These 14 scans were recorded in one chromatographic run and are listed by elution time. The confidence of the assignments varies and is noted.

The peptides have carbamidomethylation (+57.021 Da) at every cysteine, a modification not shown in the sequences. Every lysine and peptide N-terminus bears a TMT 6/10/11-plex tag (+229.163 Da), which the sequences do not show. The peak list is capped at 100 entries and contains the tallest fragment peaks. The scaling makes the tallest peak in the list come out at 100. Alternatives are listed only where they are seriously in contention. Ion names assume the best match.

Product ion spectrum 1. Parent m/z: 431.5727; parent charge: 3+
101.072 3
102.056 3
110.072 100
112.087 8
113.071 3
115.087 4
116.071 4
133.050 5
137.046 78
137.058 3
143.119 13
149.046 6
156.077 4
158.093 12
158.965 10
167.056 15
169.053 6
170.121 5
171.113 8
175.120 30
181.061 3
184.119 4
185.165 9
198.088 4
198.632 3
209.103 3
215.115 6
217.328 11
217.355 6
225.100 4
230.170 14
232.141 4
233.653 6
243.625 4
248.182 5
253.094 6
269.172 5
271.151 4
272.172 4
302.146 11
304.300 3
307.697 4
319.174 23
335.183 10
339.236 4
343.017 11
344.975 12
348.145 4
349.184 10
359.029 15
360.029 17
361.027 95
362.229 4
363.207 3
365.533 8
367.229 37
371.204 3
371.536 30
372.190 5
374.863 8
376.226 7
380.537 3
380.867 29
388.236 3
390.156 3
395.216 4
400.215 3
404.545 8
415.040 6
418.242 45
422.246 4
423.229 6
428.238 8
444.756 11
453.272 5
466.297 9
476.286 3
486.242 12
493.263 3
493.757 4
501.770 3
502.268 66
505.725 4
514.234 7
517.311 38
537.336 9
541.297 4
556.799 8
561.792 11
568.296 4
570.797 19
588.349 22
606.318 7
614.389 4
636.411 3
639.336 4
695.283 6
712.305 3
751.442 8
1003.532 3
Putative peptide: no reliable match
Measured neutral mass: 1291.696 Da

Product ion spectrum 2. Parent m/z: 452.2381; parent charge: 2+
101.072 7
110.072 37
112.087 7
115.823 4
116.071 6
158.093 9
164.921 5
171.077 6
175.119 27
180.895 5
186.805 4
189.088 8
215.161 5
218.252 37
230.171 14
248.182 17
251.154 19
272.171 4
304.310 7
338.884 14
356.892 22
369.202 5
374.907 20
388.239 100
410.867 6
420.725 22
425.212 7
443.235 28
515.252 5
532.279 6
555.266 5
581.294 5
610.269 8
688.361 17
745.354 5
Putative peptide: no reliable match
Measured neutral mass: 902.462 Da

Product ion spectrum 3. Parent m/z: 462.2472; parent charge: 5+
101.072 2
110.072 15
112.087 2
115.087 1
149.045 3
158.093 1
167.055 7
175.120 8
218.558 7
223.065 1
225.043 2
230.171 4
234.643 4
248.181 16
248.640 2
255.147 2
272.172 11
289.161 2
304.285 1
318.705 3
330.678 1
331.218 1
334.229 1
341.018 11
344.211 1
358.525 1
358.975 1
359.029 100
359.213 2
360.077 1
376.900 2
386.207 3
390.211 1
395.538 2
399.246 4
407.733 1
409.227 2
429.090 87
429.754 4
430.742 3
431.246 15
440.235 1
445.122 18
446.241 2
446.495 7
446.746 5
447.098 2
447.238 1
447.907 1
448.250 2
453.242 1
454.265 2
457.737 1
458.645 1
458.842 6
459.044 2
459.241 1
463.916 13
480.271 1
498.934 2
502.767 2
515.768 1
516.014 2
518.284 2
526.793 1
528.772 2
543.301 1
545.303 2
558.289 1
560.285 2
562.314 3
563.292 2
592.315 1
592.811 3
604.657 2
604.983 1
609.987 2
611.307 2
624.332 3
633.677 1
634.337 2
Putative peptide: not identified
Measured neutral mass: 2306.200 Da

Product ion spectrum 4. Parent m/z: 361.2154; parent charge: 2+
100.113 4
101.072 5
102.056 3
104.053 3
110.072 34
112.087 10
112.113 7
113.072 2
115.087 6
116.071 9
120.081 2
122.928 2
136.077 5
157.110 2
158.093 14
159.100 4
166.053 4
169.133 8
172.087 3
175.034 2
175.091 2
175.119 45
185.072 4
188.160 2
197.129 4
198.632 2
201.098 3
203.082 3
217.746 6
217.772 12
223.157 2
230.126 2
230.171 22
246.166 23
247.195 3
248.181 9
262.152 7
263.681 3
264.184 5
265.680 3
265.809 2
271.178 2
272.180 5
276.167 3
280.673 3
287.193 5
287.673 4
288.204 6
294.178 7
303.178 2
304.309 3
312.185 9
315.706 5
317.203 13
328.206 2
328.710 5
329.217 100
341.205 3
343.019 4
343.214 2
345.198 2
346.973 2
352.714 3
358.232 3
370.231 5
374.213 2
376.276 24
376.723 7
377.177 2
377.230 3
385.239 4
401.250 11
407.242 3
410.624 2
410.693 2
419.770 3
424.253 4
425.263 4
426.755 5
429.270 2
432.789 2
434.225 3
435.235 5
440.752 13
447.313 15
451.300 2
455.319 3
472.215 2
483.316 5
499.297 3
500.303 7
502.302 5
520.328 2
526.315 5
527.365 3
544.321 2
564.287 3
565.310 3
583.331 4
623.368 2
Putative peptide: unassigned
Measured neutral mass: 720.416 Da

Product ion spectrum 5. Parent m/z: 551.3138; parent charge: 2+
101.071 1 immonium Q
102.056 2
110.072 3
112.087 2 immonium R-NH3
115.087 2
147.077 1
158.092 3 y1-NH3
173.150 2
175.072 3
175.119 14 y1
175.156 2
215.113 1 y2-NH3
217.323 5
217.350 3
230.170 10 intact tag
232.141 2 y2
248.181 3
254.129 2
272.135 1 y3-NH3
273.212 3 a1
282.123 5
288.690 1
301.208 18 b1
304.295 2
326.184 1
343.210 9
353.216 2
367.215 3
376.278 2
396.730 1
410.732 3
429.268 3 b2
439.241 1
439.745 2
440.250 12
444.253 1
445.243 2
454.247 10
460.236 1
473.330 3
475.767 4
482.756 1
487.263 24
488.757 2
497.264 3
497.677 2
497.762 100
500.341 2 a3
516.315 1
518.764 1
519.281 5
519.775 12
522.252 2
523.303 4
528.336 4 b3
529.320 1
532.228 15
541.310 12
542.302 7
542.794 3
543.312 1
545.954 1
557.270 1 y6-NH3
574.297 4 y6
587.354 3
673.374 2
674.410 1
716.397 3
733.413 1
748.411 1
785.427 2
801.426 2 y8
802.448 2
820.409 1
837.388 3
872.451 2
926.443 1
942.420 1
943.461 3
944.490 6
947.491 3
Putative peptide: AQVPSTGGR [0.55] or other [0.45]
Measured neutral mass: 1100.613 Da

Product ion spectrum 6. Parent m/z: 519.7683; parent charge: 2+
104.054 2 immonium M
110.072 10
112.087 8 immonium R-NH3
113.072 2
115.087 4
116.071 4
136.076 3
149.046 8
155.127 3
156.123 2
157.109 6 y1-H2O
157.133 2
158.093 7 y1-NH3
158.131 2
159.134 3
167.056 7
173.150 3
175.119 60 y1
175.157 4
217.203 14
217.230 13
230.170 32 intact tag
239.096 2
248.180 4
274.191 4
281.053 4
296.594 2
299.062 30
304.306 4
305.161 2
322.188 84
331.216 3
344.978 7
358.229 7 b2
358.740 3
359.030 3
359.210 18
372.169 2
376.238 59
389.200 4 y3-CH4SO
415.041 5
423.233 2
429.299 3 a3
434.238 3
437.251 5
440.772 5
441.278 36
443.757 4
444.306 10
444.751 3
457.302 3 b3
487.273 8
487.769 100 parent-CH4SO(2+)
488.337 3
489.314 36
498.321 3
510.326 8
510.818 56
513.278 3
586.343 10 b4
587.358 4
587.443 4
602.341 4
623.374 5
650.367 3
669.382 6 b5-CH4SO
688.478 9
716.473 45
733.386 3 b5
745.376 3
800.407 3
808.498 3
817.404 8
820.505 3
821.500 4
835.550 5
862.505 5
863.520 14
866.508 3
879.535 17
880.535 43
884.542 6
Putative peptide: GAVEM[+15.9949]MR [0.50] or GAVEMM[+15.9949]R [0.05] or other [0.45]
Measured neutral mass: 1037.522 Da

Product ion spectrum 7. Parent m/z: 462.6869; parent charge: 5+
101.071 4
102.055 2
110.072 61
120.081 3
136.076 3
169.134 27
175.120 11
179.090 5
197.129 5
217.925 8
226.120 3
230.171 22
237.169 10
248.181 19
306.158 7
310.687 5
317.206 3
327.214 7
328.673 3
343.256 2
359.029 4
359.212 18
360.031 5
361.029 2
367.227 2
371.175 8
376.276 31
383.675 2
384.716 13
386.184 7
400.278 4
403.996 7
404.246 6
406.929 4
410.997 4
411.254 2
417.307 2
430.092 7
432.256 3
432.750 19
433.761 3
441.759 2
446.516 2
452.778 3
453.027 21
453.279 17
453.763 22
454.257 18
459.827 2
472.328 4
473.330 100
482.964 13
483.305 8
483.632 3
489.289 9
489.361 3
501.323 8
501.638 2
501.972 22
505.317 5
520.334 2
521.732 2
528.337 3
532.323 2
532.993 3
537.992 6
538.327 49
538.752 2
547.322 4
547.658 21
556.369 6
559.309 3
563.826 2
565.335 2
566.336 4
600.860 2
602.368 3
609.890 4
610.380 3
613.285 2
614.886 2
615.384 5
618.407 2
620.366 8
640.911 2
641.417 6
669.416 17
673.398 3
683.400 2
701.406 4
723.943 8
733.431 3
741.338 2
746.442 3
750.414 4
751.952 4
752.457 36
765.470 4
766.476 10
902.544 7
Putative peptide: unassigned
Measured neutral mass: 2308.398 Da

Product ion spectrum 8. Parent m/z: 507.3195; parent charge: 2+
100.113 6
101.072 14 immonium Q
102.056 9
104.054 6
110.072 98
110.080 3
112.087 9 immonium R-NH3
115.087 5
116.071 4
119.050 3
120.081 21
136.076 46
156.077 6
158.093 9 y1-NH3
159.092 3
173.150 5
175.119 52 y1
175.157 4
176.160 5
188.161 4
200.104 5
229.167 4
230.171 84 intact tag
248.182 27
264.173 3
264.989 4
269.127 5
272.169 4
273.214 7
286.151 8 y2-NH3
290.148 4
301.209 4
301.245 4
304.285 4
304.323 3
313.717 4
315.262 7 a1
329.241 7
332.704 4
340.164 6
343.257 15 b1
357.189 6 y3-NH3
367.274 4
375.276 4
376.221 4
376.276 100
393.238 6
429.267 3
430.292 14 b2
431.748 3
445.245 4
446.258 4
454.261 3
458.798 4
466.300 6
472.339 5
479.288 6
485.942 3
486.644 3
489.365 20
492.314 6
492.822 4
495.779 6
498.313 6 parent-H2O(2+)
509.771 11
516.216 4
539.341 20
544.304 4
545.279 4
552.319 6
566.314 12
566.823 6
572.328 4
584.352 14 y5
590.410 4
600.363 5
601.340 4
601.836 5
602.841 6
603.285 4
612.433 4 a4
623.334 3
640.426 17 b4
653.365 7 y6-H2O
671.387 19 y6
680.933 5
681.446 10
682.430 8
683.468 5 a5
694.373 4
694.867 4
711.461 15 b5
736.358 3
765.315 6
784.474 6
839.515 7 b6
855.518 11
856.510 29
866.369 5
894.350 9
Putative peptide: LSPLAQR [0.65] or other [0.35]
Measured neutral mass: 1012.624 Da

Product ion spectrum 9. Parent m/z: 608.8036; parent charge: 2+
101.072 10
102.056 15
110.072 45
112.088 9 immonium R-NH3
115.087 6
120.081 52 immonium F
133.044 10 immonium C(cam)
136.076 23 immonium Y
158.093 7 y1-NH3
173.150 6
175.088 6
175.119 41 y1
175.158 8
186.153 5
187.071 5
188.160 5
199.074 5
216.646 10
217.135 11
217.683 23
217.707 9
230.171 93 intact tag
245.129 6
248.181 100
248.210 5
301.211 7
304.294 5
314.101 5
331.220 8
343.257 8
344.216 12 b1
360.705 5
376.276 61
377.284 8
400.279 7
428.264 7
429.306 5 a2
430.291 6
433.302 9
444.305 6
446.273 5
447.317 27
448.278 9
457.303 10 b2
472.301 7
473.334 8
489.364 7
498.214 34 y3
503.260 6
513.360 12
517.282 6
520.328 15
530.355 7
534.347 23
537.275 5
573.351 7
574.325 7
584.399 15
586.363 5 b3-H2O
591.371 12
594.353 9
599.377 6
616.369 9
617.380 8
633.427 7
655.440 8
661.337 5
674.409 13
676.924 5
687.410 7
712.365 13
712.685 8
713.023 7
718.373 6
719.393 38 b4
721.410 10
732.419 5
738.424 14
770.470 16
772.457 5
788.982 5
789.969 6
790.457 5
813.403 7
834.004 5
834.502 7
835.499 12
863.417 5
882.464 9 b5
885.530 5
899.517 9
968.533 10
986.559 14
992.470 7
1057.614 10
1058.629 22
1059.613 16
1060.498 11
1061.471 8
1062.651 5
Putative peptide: NIFDYCR [0.40] or other [0.60]
Measured neutral mass: 1215.593 Da
Further peaks fit a co-eluting peptide: GILAADESVGSM[+15.9949]AK [z=3] - 376.28 [y1], 400.28 [b2], 447.32 [y2], 513.36 [b3], 584.40 [b4], 594.35 [y3], 655.44 [b5], 770.47 [b6]

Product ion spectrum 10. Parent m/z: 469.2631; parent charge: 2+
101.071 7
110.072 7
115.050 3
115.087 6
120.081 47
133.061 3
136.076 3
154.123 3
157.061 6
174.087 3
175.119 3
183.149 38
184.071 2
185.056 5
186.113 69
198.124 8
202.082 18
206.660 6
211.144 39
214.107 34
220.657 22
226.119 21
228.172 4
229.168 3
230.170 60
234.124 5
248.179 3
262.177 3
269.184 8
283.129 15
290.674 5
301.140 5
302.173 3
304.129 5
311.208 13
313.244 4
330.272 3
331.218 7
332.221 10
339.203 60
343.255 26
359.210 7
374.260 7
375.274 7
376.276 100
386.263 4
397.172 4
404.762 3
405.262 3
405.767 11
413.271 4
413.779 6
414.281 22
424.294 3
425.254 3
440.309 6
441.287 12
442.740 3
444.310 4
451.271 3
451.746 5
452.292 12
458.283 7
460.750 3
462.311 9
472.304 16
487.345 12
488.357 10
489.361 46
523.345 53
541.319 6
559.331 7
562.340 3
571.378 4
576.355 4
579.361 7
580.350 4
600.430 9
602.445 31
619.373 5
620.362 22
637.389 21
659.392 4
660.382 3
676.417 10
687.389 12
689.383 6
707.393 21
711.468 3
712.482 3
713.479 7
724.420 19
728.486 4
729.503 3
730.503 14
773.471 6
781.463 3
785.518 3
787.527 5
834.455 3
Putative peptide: not identified
Measured neutral mass: 936.512 Da

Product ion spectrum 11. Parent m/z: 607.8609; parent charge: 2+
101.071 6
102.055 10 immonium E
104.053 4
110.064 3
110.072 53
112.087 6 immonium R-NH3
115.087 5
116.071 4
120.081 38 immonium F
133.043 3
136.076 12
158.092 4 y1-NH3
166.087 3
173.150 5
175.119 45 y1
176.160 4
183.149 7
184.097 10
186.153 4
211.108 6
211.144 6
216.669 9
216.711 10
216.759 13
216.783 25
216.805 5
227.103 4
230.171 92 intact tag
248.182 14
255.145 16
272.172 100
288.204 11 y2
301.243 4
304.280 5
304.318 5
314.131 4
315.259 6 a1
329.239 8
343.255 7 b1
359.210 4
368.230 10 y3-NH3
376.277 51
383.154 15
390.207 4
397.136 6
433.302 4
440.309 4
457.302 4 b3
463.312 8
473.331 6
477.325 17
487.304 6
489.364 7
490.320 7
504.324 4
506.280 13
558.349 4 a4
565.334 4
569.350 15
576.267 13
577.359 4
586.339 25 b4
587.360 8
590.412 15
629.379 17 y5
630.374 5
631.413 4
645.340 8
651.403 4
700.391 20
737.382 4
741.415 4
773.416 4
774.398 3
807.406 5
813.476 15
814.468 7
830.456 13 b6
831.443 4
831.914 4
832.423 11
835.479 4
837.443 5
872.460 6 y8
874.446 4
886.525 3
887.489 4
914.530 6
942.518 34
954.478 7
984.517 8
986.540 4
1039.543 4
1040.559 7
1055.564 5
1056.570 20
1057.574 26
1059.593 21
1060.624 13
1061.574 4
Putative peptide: LGGEPFPLR [0.75] or other [0.25]
Measured neutral mass: 1213.707 Da

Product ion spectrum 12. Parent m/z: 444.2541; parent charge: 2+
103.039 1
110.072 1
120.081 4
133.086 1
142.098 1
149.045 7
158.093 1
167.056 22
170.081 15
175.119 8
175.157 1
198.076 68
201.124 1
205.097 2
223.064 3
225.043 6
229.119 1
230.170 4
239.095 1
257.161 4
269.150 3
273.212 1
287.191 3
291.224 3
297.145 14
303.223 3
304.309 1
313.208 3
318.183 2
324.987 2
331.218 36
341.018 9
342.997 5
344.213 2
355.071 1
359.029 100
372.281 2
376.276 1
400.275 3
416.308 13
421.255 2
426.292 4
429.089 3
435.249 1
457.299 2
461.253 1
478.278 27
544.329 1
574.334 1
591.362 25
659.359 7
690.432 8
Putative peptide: unknown
Measured neutral mass: 886.494 Da

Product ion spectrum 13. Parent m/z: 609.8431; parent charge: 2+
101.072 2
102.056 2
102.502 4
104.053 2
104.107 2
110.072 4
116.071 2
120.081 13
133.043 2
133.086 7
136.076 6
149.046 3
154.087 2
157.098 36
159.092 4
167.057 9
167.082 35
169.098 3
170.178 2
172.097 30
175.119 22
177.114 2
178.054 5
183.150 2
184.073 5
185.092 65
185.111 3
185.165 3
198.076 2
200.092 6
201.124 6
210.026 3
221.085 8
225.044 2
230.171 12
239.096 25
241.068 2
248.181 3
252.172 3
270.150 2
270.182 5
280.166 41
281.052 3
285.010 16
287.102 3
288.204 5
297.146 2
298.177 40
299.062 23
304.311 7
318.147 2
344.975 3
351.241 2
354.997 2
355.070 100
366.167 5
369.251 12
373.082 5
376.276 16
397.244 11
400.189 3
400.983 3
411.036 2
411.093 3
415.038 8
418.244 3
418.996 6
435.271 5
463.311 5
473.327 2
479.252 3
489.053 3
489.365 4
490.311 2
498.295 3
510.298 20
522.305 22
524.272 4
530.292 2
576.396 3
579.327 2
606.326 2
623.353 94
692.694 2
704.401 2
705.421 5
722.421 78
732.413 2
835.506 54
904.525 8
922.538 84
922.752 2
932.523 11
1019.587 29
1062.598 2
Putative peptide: none found
Measured neutral mass: 1217.672 Da

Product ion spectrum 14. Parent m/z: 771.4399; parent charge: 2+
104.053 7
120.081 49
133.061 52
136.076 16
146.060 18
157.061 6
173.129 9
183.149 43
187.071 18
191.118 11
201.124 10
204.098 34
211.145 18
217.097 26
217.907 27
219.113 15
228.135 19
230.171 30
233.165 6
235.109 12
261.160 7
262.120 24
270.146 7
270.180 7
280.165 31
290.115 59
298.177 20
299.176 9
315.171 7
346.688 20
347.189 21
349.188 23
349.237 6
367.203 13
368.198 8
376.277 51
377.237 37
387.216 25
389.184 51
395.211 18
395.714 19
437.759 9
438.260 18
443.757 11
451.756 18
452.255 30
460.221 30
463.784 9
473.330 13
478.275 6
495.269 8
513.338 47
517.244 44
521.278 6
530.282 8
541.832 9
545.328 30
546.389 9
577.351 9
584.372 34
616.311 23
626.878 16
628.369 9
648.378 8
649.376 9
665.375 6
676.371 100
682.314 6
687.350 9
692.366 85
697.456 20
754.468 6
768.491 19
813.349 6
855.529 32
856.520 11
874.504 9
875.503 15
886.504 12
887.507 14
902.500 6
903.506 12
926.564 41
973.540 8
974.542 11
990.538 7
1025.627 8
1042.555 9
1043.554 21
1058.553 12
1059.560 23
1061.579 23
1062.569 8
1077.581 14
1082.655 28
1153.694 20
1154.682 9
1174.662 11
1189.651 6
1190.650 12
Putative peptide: unknown
Measured neutral mass: 1540.865 Da

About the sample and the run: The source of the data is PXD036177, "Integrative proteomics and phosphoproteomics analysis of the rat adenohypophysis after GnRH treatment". The sample analysed here came from Rattus norvegicus. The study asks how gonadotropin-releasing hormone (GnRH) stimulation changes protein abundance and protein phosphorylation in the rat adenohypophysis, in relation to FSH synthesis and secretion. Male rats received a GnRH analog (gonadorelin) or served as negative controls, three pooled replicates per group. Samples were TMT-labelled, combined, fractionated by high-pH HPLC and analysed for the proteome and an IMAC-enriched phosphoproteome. Cleaved with trypsin. Measured on Q Exactive HF (HCD).